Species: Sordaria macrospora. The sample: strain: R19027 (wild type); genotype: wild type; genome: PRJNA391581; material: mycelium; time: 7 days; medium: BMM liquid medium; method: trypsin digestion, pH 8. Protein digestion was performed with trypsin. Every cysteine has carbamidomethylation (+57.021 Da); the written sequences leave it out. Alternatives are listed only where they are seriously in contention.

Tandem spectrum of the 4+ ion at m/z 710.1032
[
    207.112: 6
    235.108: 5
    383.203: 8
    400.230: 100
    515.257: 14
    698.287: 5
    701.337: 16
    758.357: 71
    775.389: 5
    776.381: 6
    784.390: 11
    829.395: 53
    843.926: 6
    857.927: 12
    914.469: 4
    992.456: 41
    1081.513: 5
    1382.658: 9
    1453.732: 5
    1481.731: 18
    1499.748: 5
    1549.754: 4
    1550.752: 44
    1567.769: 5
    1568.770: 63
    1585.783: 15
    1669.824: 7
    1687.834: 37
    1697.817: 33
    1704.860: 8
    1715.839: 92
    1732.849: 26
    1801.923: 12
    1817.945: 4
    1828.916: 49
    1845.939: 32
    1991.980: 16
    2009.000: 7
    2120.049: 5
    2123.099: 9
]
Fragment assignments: y3 +PQR at 400.23, y4 +D at 515.26, y5 +W at 701.34, y6 +G at 758.36, y7 +A at 829.40, y8 +Y at 992.46, y19 at 2123.10, b15 at 1585.78, b16 +F at 1732.85, b17 +I at 1845.94, b18 +Y at 2009.00, y3-NH3 at 383.20, b6-NH3 at 698.29, b10-NH3 at 1081.51, b13-NH3 at 1382.66, b14-NH3 at 1481.73, b15-H2O at 1567.77, b15-NH3 at 1568.77, b15-H2O^2 at 784.39, b16-NH3 at 1715.84, b16-H2O^2 at 857.93, b17-NH3 at 1828.92, b17-H2O^2 at 914.47, b18-NH3 at 1991.98, b20-NH3 at 2120.05, a16 at 1704.86, a17 at 1817.95, int. SF-CO at 207.11, int. SF at 235.11
Suggested sequence: QGYTQHGGLRPFGVSFIYAGWDPQR
Match confidence: fairly confident, 90%
Close rivals: none close
Matched intensity: 81%; Cleavages seen: 9 of 24; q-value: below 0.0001; From protein: Proteasome subunit alpha type (SMACR_06967, A0A8S8ZLQ7); Position in protein: 119-143; Observed mass: 2836.384 Da